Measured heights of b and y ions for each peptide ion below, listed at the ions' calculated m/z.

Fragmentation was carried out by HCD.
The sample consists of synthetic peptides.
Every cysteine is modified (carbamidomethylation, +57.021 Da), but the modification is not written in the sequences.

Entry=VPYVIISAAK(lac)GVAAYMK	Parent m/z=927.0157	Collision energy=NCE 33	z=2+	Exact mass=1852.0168
147.113 (0.192) [y1]
197.128 (0.317) [b2]
278.153 (0.131) [y2]
360.192 (1.000) [b3]
441.217 (0.114) [y3]
459.260 (0.403) [b4]
512.254 (0.132) [y4]
572.344 (0.209) [b5]
583.291 (0.219) [y5]
682.359 (0.066) [y6]
739.381 (0.238) [y7]
939.497 (0.137) [y8]
1010.534 (0.189) [y9]
1081.571 (0.254) [y10]
1168.603 (0.580) [y11]
1281.687 (0.493) [y12]
1394.771 (0.338) [y13]
1493.840 (0.137) [y14]
1656.903 (0.081) [y15]

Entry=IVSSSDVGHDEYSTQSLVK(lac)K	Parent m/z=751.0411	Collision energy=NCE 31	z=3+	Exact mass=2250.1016
147.113 (0.176) [y1]
213.160 (0.770) [b2]
280.194 (0.001) [y4^2]
300.192 (0.096) [b3]
347.229 (0.736) [y2]
387.224 (0.001) [b4]
387.740 (0.012) [y6^2]
438.263 (0.012) [y7^2]
446.297 (0.255) [y3]
559.381 (0.084) [y4]
563.754 (0.009) [b11^2]
589.283 (0.022) [b6]
646.413 (0.147) [y5]
688.351 (0.007) [b7]
745.373 (0.017) [b8]
753.875 (0.160) [y12^2]
774.472 (0.064) [y6]
782.386 (0.101) [y13^2]
803.355 (0.003) [b15^2]
831.920 (0.110) [y14^2]
846.871 (0.004) [b16^2]
875.520 (0.073) [y7]
882.432 (0.003) [b9]
889.434 (0.046) [y15^2]
932.950 (0.084) [y16^2]
962.552 (0.122) [y8]
976.466 (0.075) [y17^2]
997.458 (0.004) [b10]
1019.982 (1.000) [y18^2]
1053.005 (0.006) [b19^2]
1069.516 (0.122) [y19^2]
1125.615 (0.076) [y9]
1126.501 (0.024) [b11]
1254.658 (0.064) [y10]
1289.564 (0.006) [b12]
1369.685 (0.114) [y11]
1506.743 (0.027) [y12]
1563.765 (0.077) [y13]
1605.703 (0.009) [b15]
1662.833 (0.007) [y14]
1692.735 (0.047) [b16]

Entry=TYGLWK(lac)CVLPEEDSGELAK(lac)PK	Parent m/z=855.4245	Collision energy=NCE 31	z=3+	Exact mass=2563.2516
147.113 (0.354) [y1]
244.166 (1.000) [y2]
265.118 (0.027) [b2]
322.140 (0.156) [b3]
435.224 (0.019) [b4]
444.282 (0.337) [y3]
515.319 (0.084) [y4]
621.303 (0.179) [b5]
628.403 (0.335) [y5]
686.336 (0.646) [y12^2]
742.878 (0.210) [y13^2]
814.467 (0.169) [y7]
821.419 (0.204) [b6]
901.499 (0.283) [y8]
968.935 (0.025) [b16^2]
1016.526 (0.179) [y9]
1145.568 (0.224) [y10]
1274.611 (0.035) [y11]
1371.664 (0.314) [y12]
1484.748 (0.020) [y13]

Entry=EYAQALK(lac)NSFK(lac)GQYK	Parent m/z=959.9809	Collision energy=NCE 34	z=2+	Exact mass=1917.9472
147.113 (0.494) [y1]
293.113 (0.463) [b2]
310.176 (0.470) [y2]
495.256 (0.959) [y4]
695.372 (0.752) [y5]
842.441 (0.313) [y6]
929.473 (0.557) [y7]
1043.516 (1.000) [y8]
1243.632 (0.918) [y9]
1356.716 (0.704) [y10]
1427.753 (0.513) [y11]

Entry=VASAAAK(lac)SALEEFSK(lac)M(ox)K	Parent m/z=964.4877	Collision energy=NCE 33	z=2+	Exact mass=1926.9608
147.113 (0.540) [y1]
171.113 (0.079) [b2]
258.145 (1.000) [b3]
294.148 (0.068) [y2]
329.182 (0.411) [b4]
471.256 (0.084) [b6]
494.264 (0.069) [y3]
581.296 (0.106) [y4]
728.365 (0.067) [y5]
857.407 (0.091) [y6]
942.525 (0.097) [b10]
986.450 (0.086) [y7]
1099.534 (0.091) [y8]
1257.603 (0.247) [y10]

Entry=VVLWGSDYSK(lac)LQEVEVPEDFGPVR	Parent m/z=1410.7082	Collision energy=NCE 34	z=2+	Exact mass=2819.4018
175.119 (0.129) [y1]
199.144 (0.127) [b2]
312.228 (0.063) [b3]
371.240 (0.024) [y3]
428.262 (0.089) [y4]
498.307 (0.023) [b4]
555.329 (0.018) [b5]
575.330 (0.381) [y5]
690.357 (0.113) [y6]
757.388 (0.024) [b7]
916.452 (1.000) [y8]
920.451 (0.037) [b8]
1015.521 (0.183) [y9]
1144.563 (0.195) [y10]
1207.599 (0.023) [b10]
1243.632 (0.125) [y11]
1372.674 (0.110) [y12]
1500.733 (0.112) [y13]
1613.817 (0.114) [y14]
1813.933 (0.026) [y15]
1900.965 (0.023) [y16]

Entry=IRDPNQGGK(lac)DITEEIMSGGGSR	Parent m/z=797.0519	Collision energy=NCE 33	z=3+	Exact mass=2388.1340
175.119 (0.343) [y1]
262.151 (0.086) [y2]
270.192 (0.089) [b2]
376.194 (0.073) [y4]
385.219 (0.161) [b3]
391.201 (0.039) [b7^2]
433.215 (0.360) [y5]
519.770 (0.046) [b9^2]
520.247 (0.838) [y6]
577.283 (0.164) [b10^2]
596.315 (0.132) [b5]
651.288 (1.000) [y7]
724.374 (0.227) [b6]
748.871 (0.110) [b13^2]
764.372 (0.618) [y8]
781.395 (0.102) [b7]
804.880 (0.057) [y15^2]
813.392 (0.085) [b14^2]
838.417 (0.124) [b8]
893.415 (0.524) [y9]
1022.457 (0.513) [y10]
1038.533 (0.184) [b9]
1123.505 (0.714) [y11]
1153.560 (0.713) [b10]
1236.589 (0.127) [y12]
1266.644 (0.229) [b11]
1351.616 (0.154) [y13]
1625.777 (0.069) [b14]

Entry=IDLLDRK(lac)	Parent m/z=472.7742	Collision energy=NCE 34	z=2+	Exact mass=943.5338
229.118 (0.527) [b2]
342.202 (0.130) [b3]
375.235 (0.606) [y2]
490.262 (0.833) [y3]
603.346 (0.674) [y4]
716.430 (0.850) [y5]
831.457 (1.000) [y6]

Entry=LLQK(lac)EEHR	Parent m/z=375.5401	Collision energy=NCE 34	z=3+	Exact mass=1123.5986
156.593 (0.027) [y2^2]
175.119 (0.835) [y1]
227.175 (0.061) [b2]
312.178 (1.000) [y2]
385.693 (0.093) [y5^2]
441.220 (0.812) [y3]
506.265 (0.033) [y7^2]
570.263 (0.868) [y4]
770.379 (0.840) [y5]
898.438 (0.129) [y6]

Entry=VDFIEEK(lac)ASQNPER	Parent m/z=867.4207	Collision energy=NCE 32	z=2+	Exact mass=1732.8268
175.119 (0.472) [y1]
215.103 (0.318) [b2]
304.162 (0.083) [y2]
362.171 (1.000) [b3]
401.214 (0.755) [y3]
475.255 (0.129) [b4]
515.257 (0.494) [y4]
546.266 (0.011) [b9^2]
604.298 (0.063) [b5]
630.297 (0.024) [y10^2]
643.316 (0.326) [y5]
667.317 (0.019) [b11^2]
730.348 (0.902) [y6]
733.340 (0.048) [b6]
801.385 (0.982) [y7]
933.456 (0.043) [b7]
1001.501 (0.671) [y8]
1004.494 (0.065) [b8]
1130.544 (0.493) [y9]
1219.584 (0.006) [b10]
1259.586 (0.790) [y10]
1333.627 (0.004) [b11]
1372.670 (0.116) [y11]
1519.739 (0.029) [y12]

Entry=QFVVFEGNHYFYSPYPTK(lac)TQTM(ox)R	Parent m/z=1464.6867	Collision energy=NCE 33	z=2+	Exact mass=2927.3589
175.119 (0.277) [y1]
276.134 (0.626) [b2]
375.203 (1.000) [b3]
1050.525 (0.373) [y8]
1058.505 (0.323) [b9]
1221.569 (0.258) [b10]
1310.641 (0.530) [y10]
1368.637 (0.219) [b11]
1397.673 (0.475) [y11]
1707.805 (0.220) [y13]

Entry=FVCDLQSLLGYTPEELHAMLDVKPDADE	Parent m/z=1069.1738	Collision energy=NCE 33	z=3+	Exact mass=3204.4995
247.144 (0.183) [b2]
263.087 (0.054) [y2]
334.124 (0.054) [y3]
407.175 (0.130) [b3]
522.202 (0.279) [b4]
546.204 (1.000) [y5]
635.286 (0.122) [b5]
674.299 (0.201) [y6]
773.368 (0.309) [y7]
888.395 (0.091) [y8]
904.922 (0.253) [y16^2]
955.446 (0.163) [y17^2]
1001.479 (0.078) [y9]
1065.488 (0.158) [y19^2]
1122.031 (0.090) [y20^2]
1132.519 (0.121) [y10]
1203.556 (0.164) [y11]
1340.615 (0.195) [y12]
1453.699 (0.079) [y13]
1808.837 (0.134) [y16]

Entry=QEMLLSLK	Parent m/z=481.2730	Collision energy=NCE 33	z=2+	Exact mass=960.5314
147.113 (1.000) [y1]
258.108 (0.096) [b2]
260.197 (0.431) [y2]
347.229 (0.885) [y3]
417.244 (0.040) [y7^2]
460.313 (0.778) [y4]
573.397 (0.532) [y5]
615.317 (0.055) [b5]
704.438 (0.406) [y6]
833.480 (0.083) [y7]